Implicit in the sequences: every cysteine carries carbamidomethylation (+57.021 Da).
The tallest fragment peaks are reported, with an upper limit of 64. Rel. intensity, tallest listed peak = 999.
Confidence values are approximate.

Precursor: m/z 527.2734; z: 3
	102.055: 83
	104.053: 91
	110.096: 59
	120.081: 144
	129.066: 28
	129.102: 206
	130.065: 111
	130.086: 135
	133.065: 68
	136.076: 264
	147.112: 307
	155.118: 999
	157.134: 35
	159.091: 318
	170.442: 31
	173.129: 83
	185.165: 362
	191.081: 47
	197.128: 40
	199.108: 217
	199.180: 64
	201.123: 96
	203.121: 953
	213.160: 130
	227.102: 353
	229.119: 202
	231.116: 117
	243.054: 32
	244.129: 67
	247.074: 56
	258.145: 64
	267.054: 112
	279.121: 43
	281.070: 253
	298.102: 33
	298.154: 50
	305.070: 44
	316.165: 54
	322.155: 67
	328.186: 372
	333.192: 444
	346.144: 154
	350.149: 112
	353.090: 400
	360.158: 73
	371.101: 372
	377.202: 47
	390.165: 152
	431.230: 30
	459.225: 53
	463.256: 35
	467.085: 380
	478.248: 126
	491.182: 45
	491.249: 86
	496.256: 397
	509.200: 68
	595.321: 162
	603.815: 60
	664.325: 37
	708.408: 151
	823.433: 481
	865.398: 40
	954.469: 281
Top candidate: VLPEYLSNWTTEK (confidence 99%)
PTMs: none | Theoretical neutral mass: 1578.7930 Da | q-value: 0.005 | Taxon: Danio rerio | Residues the ladder does not order: V1-L2, P3-L6, S7-N8, T11-E12
Ions assigned: 147.112 -> y1 | 377.202 -> y3 | 478.248 -> y4 | 664.325 -> y5 | 865.398 -> y7 | 213.160 -> b2 | 129.102 -> y1-H2O | 130.086 -> y1-NH3 | 258.145 -> y2-H2O | 231.116 -> y4-NH3++ | 185.165 -> a2 | 102.055 -> imm. E | 136.076 -> imm. Y | 159.091 -> imm. W

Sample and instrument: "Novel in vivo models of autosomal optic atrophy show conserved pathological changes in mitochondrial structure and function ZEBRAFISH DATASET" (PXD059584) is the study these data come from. The sample originates from Danio rerio. Experimental condition: material: larval heads. The protease used was trypsin. Which instrument? Q Exactive. Processing: isotope clusters collapsed and converted to charge 1; other peaks left as measured.